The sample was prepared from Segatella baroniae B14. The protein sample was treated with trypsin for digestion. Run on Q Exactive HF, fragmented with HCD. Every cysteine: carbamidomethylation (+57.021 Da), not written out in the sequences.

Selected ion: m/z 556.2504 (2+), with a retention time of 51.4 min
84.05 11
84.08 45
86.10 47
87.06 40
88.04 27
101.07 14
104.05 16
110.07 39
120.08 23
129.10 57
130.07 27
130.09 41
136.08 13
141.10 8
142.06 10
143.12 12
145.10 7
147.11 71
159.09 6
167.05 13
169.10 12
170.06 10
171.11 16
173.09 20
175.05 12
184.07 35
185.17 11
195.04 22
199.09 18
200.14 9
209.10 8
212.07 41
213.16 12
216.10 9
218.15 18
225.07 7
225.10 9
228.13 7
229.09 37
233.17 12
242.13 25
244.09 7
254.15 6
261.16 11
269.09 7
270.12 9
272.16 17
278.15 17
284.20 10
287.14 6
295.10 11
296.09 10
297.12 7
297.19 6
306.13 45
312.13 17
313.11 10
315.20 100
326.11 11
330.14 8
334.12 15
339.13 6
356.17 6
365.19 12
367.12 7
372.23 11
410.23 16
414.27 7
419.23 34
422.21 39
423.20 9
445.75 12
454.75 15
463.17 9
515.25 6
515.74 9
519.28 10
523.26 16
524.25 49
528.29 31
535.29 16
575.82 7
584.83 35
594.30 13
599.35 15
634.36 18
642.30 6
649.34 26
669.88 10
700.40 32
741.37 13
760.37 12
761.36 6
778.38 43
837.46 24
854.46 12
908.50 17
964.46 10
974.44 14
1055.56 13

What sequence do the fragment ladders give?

The 2+ precursor at m/z 556.2504 corresponds to a neutral mass of 1110.486 Da.

For the y series, read from the C-terminus and start from water plus a proton (19.018):
y1 147.11: +128.09 = K
y2 278.15: +131.04 = M
y3 365.19: +87.04 = S
y4 422.21: +57.02 = G
y5 535.29: +113.08 = L/I
y6 649.34: +114.05 = N
y7 778.38: +129.04 = E
y8 964.46: +186.08 = W
End of the y ladder to MH+: 147.03 = M(+15.99)

The b ions, taken from the N-terminus, build up from a proton (1.007):
b2 334.12: +333.11 = a gap (could be M(+15.99) + W, in either order)
b3 463.17: +129.05 = E

The sequence assigned to this spectrum is M[Oxidation]WENIGSMK, and its computed mass is 1110.484 Da. These steps cannot tell L from I.

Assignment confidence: near certain
Marked peaks:
147.11,y1
278.15,y2
365.19,y3
422.21,y4
535.29,y5
649.34,y6
778.38,y7
964.46,y8
334.12,b2
463.17,b3
129.10,y1-H2O
130.09,y1-NH3
760.37,y7-H2O
270.12,b2-CH4SO
306.13,a2
524.25,p-CH4SO^2
84.05,imm(E-H2O)
84.08,imm(K-NH3)
86.10,imm(L/I)
87.06,imm(N)
104.05,imm(M)
159.09,imm(W)